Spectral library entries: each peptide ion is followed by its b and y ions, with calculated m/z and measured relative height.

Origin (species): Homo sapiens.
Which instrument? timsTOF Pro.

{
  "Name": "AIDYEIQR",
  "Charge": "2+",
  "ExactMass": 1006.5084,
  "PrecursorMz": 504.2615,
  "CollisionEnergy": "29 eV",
  "mzs": [300.155, 416.262, 545.304, 708.367, 823.394, 936.479],
  "intensities": [73, 37, 32, 44, 100, 14],
  "label": ["b3", "y3", "y4", "y5", "y6", "y7"]
}

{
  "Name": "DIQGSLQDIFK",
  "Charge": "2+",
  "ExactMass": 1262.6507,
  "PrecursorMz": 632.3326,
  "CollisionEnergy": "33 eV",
  "mzs": [357.177, 522.292, 650.351, 742.373, 763.435, 850.467, 907.488, 970.484, 1035.547],
  "intensities": [53, 100, 84, 88, 69, 69, 56, 47, 49],
  "label": ["b3", "y4", "y5", "b7", "y6", "y7", "y8", "b9", "y9"]
}

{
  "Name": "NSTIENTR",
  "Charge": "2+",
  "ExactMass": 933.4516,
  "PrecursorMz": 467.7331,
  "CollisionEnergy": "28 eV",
  "mzs": [276.167, 390.210, 519.252, 632.336, 733.384],
  "intensities": [58, 100, 42, 58, 46],
  "label": ["y2", "y3", "y4", "y5", "y6"]
}